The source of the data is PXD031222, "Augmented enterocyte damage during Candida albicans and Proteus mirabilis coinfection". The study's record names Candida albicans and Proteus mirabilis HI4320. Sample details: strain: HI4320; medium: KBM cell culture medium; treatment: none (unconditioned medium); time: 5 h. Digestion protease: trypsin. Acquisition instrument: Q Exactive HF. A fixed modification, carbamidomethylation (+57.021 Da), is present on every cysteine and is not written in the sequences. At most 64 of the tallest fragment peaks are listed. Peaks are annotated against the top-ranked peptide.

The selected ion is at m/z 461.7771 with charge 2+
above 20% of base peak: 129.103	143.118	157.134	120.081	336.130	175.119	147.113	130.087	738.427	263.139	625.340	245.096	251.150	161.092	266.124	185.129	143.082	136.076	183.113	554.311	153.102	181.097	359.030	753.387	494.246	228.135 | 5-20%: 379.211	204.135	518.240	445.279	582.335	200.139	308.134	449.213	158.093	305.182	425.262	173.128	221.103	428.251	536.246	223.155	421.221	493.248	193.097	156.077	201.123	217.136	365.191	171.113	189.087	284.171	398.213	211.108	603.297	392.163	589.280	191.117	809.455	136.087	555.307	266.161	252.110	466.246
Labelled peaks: y1+ +K at 147.113, y2+ +G at 204.135, y4+ +QL at 445.279, y5+ +H at 582.335, y7+ +NL at 809.455, b2+ +IN at 228.135, y1-H2O+ at 129.103, y1-NH3+ at 130.087, y4-NH3+ at 428.251, b2-NH3+ at 211.108, a2+ at 200.139
Suggested sequence: INLHQLGK (confidence 0.90)
Chemical formula: C41H71N13O11
Error: +0.1 ppm
Share of listed intensity explained: 21%
Protein: Hydrolase (PMI1244, B4ETX4)
Organism: Proteus mirabilis
Measured neutral mass: 921.540 Da
Order not shown by the fragments: Q5-L6